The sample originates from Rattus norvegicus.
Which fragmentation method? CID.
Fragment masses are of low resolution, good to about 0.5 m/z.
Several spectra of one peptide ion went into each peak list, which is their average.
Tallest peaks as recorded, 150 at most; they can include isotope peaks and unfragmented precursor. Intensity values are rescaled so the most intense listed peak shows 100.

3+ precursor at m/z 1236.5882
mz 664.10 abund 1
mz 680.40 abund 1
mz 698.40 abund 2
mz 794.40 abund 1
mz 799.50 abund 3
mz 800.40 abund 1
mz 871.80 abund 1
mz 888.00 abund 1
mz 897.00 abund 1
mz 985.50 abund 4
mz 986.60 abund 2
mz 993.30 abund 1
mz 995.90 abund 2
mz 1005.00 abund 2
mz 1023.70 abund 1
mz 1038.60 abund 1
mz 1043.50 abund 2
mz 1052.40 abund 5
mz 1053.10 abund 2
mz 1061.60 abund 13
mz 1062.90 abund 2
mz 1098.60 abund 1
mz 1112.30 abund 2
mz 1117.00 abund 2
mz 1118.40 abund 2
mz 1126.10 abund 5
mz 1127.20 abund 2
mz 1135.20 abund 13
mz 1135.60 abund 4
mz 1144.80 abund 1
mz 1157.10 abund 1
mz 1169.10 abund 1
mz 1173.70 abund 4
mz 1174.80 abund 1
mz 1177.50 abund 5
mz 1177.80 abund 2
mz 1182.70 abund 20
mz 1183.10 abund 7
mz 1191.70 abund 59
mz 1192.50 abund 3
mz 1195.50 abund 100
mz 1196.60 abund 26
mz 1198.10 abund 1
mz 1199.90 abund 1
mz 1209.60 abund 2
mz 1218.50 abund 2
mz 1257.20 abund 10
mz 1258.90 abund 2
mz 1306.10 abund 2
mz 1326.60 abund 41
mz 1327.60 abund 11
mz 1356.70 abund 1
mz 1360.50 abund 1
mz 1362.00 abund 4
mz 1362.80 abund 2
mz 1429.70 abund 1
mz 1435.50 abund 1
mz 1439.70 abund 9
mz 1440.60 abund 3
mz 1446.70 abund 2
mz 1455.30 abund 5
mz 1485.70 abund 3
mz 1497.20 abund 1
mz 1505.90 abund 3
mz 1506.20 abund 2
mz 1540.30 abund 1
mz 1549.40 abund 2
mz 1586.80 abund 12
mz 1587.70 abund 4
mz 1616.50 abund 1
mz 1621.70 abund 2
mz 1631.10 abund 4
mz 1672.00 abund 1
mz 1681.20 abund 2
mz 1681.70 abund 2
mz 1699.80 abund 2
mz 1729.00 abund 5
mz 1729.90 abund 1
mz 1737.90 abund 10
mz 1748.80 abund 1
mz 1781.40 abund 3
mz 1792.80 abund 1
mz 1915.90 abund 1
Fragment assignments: 799.50 = y7, 800.40 = y7 13C, 985.50 = y8, 986.60 = y8 13C, 995.90 = b17-H2O^2, 1005.00 = b17^2, 1052.40 = b18-H2O^2, 1061.60 = b18^2, 1112.30 = y19^2, 1126.10 = b19-H2O^2, 1135.20 = b19^2, 1177.50 = y10-H2O, 1182.70 = b20-H2O^2, 1191.70 = b20^2, 1195.50 = y10, 1196.60 = y10 13C, 1257.20 = b21^2, 1326.60 = y11, 1327.60 = y11 13C, 1362.00 = b23^2, 1439.70 = y12, 1440.60 = y12 13C, 1455.30 = b24^2, 1485.70 = b12, 1505.90 = b25^2, 1586.80 = y13, 1587.70 = y13 13C, 1681.20 = b28^2, 1737.90 = b29^2, 1781.40 = b30^2, 1915.90 = y16
Match: TSYDILYHTDFESGYSEIFLMPLWTSYTISK (0.99)
Modifications: none | Elemental formula: C174H247N35O53S | Calculated mass: 3706.7429 Da | From protein: Autotaxin (Enpp2, Q64610) | Order taken from the database: T1-E12, S13-Y15, S16-E17, P22-L23, S26-T28